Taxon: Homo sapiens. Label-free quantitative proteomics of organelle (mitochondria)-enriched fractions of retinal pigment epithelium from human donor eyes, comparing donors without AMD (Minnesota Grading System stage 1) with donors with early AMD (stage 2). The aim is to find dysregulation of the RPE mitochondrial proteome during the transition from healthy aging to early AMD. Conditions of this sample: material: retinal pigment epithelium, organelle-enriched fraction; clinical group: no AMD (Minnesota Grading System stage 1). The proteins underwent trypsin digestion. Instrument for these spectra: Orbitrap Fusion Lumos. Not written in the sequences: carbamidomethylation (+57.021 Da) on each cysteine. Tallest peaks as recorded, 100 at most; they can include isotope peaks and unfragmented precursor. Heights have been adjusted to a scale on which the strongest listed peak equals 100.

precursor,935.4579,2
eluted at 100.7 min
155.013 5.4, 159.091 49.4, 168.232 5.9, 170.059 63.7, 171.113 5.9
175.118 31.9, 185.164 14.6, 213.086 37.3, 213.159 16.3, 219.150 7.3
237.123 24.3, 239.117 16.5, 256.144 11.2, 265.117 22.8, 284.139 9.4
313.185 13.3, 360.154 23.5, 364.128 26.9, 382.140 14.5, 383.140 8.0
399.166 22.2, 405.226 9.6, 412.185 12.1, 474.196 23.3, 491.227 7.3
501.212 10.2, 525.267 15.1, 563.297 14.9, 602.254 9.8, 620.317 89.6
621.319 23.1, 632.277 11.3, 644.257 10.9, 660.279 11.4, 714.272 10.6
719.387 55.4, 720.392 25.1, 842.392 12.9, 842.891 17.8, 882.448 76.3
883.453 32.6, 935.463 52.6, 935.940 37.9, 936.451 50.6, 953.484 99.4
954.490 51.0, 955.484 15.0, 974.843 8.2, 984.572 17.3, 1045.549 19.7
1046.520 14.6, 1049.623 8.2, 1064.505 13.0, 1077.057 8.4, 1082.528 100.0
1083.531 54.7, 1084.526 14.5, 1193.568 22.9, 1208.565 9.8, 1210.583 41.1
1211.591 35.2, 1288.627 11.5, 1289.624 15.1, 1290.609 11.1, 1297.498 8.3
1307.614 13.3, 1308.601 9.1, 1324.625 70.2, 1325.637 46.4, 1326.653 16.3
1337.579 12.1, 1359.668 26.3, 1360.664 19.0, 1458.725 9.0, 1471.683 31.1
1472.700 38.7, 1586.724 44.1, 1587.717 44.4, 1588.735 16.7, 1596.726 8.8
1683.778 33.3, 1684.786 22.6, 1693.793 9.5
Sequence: TYFVANEWNEIQTVR
Posterior probability: 0.90
Modified residues: none; Calculated mass: 1868.9057 Da; Error: -2.4 ppm; Share of listed intensity explained: 14%; Cleavages seen: 7 of 14; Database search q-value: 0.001; From protein: Meckelin (TMEM67, Q5HYA8); Protein positions: 670-684; Organism: Homo sapiens; Observed mass: 1868.901 Da
Ions assigned: immonium W = 159.091 | y1 = 175.118 | a2 = 237.123 | b2 = 265.117 | b3 = 412.185 | prec^2 = 935.463 | y8 = 1045.549 | y10 = 1288.627 | y10+i = 1289.624 | y11 = 1359.668 | y11+i = 1360.664 | y12 = 1458.725 | b13 = 1596.726
Further peaks fit a co-eluting peptide: WPDFNQEAYVGGTMVR, charge 2, m/z 935.43; its peaks: b2 = 284.139 | b3 = 399.166 | y3 = 405.226 | y5 = 563.297 | y6 = 620.317 | b5 = 660.279 | y7 = 719.387 | y8 = 882.448 | y9 = 953.484 | y10 = 1082.528 | y11 = 1210.583 | y12 = 1324.625 | y14 = 1586.724 | y15 = 1683.778